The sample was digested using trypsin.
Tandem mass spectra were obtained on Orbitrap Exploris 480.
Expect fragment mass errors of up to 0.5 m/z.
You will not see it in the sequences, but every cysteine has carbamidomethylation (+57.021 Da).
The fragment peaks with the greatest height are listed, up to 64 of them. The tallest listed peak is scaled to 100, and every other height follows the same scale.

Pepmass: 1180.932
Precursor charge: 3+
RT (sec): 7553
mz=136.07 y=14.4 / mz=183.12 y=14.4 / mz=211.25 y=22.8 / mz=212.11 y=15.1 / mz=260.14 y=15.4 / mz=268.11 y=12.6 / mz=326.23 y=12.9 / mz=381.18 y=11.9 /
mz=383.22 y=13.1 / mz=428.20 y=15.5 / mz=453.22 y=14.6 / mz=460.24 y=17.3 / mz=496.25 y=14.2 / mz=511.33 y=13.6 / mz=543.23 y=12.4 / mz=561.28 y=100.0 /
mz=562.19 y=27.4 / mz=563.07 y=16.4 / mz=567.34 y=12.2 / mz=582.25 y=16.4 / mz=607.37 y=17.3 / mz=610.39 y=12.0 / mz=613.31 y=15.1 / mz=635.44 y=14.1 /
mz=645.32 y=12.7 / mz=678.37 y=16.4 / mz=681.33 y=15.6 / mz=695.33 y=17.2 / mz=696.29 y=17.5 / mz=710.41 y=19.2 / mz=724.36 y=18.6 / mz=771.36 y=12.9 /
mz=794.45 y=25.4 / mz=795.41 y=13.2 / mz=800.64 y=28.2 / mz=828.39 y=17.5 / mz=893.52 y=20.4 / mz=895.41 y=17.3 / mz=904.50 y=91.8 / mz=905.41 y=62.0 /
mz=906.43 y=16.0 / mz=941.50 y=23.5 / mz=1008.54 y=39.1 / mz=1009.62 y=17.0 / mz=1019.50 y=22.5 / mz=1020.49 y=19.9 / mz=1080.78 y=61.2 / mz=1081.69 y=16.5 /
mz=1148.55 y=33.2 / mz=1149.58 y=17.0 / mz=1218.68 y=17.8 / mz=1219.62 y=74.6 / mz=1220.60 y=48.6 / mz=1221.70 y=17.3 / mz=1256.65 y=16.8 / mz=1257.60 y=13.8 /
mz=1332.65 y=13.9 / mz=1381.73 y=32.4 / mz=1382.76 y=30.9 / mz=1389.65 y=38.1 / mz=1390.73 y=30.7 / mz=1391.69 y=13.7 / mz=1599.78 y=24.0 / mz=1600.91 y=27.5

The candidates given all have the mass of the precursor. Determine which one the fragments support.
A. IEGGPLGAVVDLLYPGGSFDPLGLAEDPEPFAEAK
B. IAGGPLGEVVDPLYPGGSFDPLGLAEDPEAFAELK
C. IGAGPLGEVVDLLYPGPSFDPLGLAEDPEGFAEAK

B = IAGGPLGEVVDPLYPGGSFDPLGLAEDPEAFAELK.

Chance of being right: 99%
Peak labels:
260.14,y2 +LK
460.24,y4 +AE
607.37,y5 +F
678.37,y6 +A
904.50,y8 +PE
1019.50,y9 +D
1148.55,y10 +E
1219.62,y11 +A
1332.65,y12 +L
1389.65,y13 +G
1599.78,y15 +PL
800.64,y15(2+)
1080.78,y21(2+)
695.33,b8
794.45,b9 +V
893.52,b10 +V
1008.54,b11 +D
1218.68,b13 +PL
1381.73,b14 +Y
136.07,immonium Y
795.41,b9+i
905.41,y8+i
1009.62,b11+i
1149.58,y10+i
1220.60,y11+i
1382.76,b14+i
1390.73,y13+i
1600.91,y15+i